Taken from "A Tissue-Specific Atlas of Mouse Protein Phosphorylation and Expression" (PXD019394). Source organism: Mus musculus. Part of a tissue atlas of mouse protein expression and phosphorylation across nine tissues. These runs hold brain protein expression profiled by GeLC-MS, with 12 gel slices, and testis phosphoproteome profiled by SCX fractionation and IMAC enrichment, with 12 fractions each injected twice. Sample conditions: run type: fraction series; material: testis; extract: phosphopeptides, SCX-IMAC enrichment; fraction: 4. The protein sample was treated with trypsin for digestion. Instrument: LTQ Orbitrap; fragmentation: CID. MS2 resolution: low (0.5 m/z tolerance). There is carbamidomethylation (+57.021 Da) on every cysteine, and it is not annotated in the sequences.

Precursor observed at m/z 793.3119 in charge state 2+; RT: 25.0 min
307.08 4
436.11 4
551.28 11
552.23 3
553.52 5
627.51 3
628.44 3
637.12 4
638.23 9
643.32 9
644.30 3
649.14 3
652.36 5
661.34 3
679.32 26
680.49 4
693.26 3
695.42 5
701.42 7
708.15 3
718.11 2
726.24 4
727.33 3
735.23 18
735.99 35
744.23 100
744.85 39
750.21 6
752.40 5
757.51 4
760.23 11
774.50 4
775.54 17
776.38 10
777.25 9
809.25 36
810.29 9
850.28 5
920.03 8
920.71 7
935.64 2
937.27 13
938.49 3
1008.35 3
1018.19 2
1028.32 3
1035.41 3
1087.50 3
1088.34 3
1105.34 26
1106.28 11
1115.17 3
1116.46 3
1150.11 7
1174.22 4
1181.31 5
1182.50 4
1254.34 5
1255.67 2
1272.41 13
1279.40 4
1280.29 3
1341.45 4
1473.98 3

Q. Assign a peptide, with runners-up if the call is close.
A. ALES[Phospho]PAQGNSDECK
Confidence: firm, 99%

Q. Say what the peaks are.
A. y2 = 307.08; y3 = 436.11; b6-H3PO4 or y4 = 551.28; y5 = 638.23; b6 = 649.14; y12-H3PO4(2+) = 652.36; b7-H3PO4 = 679.32; b7-H3PO4 iso1 = 680.49; y6-NH3 = 735.23; precursor-H3PO4(2+) = 744.23; b7-NH3 = 760.23; y7 = 809.25; y7 iso1 = 810.29; b9-H3PO4 = 850.28; y8 = 937.27; y9 = 1008.35; b10 = 1035.41; y10 = 1105.34; y10 iso1 = 1106.28; b12-H3PO4 = 1181.31; b12-H3PO4 iso1 = 1182.50; y11-H2O = 1254.34; y11 = 1272.41; b12 = 1279.40; b12 iso1 = 1280.29; b13-H3PO4 = 1341.45